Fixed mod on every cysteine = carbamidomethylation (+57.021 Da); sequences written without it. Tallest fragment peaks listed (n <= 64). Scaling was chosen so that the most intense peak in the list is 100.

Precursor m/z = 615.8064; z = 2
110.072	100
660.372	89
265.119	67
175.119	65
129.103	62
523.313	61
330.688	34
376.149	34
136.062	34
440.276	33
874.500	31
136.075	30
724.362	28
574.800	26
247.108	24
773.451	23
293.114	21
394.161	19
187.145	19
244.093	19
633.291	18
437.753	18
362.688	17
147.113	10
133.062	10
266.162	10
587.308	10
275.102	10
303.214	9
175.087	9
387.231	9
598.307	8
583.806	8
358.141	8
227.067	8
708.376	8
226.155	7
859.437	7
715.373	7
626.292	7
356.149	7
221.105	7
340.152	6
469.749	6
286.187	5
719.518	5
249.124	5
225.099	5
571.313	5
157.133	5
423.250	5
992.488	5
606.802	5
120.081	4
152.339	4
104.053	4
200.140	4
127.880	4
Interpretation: EYTIHM(ox)HKR
ID confidence: confident
Alternatives: n/a
Calculated monoisotopic mass: 1229.5975 Da | Precursor mass error: +0.6 ppm | Share of listed intensity explained: 68% | Cleavages seen: 7 of 8 | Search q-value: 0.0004 | Taxon: Neurospora crassa | Observed mass: 1229.598 Da
Peak annotations: imm. M = 104.053, imm. H = 110.072, imm. Y = 136.075, y1 = 175.119, a2 = 265.119, int HK = 266.162, b2-H2O = 275.102, y2-NH3 = 286.187, b2 = 293.114, y2 = 303.214, y5-CH4SO^2 = 330.688, y5^2 = 362.688, b3-H2O = 376.149, b3 = 394.161, y3-NH3 = 423.250, y7-CH4SO^2 = 437.753, y3 = 440.276, y7^2 = 469.749, y4-CH4SO = 523.313, p-CH4SO^2 = 583.806, y4 = 587.308, p-H2O^2 = 606.802, b5-H2O = 626.292, y5-CH4SO = 660.372, y5 = 724.362, y6-CH4SO = 773.451, y7-CH4SO = 874.500

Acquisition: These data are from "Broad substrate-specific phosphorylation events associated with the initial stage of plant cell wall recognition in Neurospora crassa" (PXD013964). Species sampled: Neurospora crassa. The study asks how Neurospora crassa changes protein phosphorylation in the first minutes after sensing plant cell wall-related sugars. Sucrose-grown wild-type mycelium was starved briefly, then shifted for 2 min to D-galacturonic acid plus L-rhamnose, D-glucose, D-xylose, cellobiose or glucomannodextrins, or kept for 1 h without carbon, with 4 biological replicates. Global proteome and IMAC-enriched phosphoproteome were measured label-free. Sample details: strain: FGSC 2489; genotype: wild type; medium: Vogel's salts, pre-grown on 2% sucrose; treatment: cellobiose; dose: 0.5%; time: 2 minute. The sample was digested using trypsin. Spectra from Q Exactive.